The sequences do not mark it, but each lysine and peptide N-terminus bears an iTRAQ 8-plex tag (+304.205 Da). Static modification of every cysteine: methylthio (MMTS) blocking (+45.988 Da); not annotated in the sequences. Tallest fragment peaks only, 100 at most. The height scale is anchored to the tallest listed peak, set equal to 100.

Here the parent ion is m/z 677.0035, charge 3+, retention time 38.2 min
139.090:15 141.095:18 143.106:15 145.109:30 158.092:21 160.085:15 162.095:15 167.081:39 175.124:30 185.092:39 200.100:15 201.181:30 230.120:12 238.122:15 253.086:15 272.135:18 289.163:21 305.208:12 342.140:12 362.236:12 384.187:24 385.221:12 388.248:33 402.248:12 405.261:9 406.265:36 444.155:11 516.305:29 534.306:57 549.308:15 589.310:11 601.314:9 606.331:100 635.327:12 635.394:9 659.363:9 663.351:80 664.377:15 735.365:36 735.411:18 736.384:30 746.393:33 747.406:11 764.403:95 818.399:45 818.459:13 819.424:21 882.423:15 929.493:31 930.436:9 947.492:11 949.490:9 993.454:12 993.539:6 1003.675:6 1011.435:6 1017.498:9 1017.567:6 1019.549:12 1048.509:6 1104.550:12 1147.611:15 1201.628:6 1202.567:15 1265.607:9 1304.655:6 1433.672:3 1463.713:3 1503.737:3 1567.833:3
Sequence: TQETPSAQM[Oxidation]EGFLNR
Assignment confidence: 99%
Close rivals: none close
Molecular formula: C78[13C]7H137N24[15N]O30S
Monoisotopic mass: 2027.9889 Da
Explained intensity: 50%
Cleavages seen: 10 of 14
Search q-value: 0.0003
Source protein: Spectrin beta chain, non-erythrocytic 1 (SPTBN1, Q01082)
Position in protein: 2192-2206
Protein's organism: Homo sapiens
Order not shown by the fragments: Q2-E3, P5-A7, N14-R15
Fragment annotation: y1-NH3 at 158.092; internal PS-H2O at 167.081; internal PS at 185.092; y2-NH3 at 272.135; y2 at 289.163; internal PSAQ at 384.187; y3-NH3 at 385.221; y3 at 402.248; b1 at 406.265; b2-H2O at 516.305; y4 at 549.308; y5-NH3 at 589.310; y5 at 606.331; b3 at 663.351; y6 at 735.365; b4-H2O at 746.393; b4 at 764.403; y7 at 882.423; y8-NH3 at 993.454; b7 at 1019.549; y10-CH4SO at 1104.550; b8 at 1147.611; y11 at 1265.607

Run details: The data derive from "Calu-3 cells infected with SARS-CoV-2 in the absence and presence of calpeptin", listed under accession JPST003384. Species sampled: Homo sapiens. Conditions of this sample: strain: Calu-3; material: cells. The proteins were cleaved with trypsin. The instrument was TripleTOF 5600.